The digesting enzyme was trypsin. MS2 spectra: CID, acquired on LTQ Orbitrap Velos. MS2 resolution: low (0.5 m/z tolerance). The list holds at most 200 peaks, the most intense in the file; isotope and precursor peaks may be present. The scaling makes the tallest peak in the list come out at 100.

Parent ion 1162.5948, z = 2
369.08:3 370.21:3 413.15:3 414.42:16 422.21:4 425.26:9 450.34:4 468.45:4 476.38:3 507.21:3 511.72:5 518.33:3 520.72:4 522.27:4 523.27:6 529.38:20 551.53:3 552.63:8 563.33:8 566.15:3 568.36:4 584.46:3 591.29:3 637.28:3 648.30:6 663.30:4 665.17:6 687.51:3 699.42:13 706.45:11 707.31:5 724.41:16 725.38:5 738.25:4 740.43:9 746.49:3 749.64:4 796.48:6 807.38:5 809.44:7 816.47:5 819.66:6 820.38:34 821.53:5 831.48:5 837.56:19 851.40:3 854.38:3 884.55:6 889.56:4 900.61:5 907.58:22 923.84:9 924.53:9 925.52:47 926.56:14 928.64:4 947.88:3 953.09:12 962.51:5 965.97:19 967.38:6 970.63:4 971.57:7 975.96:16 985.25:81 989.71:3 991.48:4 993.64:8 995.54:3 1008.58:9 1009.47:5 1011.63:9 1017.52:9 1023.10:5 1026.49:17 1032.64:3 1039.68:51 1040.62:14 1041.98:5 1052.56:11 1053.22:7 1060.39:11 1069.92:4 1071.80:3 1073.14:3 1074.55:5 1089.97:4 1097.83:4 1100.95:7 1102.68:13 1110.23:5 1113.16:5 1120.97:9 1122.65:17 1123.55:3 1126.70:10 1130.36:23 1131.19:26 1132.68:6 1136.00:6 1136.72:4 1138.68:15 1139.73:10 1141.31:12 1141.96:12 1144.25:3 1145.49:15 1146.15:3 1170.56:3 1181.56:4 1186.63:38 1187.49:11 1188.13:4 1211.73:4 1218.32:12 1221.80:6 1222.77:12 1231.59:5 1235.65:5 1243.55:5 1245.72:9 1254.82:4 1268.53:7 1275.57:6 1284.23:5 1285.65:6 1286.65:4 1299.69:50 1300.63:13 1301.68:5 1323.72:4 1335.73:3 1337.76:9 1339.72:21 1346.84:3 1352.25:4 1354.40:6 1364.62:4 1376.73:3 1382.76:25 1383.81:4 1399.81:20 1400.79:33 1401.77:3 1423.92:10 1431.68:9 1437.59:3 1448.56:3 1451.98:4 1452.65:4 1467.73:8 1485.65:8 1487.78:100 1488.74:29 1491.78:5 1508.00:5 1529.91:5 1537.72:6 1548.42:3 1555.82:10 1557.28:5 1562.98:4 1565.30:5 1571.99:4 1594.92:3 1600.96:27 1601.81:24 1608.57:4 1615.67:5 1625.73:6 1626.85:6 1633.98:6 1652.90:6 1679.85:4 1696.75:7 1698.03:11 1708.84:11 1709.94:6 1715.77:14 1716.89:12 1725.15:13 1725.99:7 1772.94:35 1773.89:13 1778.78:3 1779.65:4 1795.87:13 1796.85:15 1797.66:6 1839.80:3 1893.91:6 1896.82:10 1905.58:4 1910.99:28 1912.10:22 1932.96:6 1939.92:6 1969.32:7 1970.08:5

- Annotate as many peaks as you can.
  1487.78 = y14; 985.25 = y19++; 1039.68 = y10; 1299.69 = y12; 925.52 = y9; 1186.63 = y11; 1772.94 = y17; 820.38 = b9-NH3; 1400.79 = y13; 1488.74 = y14 M+1; 1910.99 = b19; 1600.96 = y15; 1382.76 = b14-NH3 or y13-H2O; 1601.81 = y15 M+1; 907.58 = y9-H2O or b10-NH3; 1912.10 = b19 M+1; 1399.81 = b14; 529.38 = y5; 837.56 = b9; 414.42 = y4; 724.41 = b8; 1796.85 = b18 M+1; 1138.68 = b12; 926.56 = y9 M+1; 1040.62 = y10 M+1; 1300.63 = y12 M+1; 1795.87 = b18; 699.42 = y7; 1773.89 = y17 M+1; 706.45 = b8-H2O; 1187.49 = y11 M+1; 1139.73 = b12 M+1; 425.26 = a5; 1008.58 = b11-NH3; 924.53 = b10; 1285.65 = b13; 1893.91 = b19-NH3; 725.38 = b8 M+1; 821.53 = b9-NH3 M+1; 1009.47 = b11-NH3 M+1; 1679.85 = b17-NH3; 1286.65 = b13 M+1; 1401.77 = y13 M+1

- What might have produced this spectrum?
  - ALGNPVGDISTLM[Oxidation]NPEAVDGIPK, confident, 99%

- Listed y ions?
  y4, y5, y7, y9, y10, y11, y12, y13, y14, y15, y17 and y19.

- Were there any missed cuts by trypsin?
  The peptide contains none.

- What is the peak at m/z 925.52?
  That peak, m/z 925.52, is y9: the last 9 residues (PEAVDGIPK), charge 1+.

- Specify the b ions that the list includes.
  b8, b9, b10, b12, b13, b14, b18 and b19.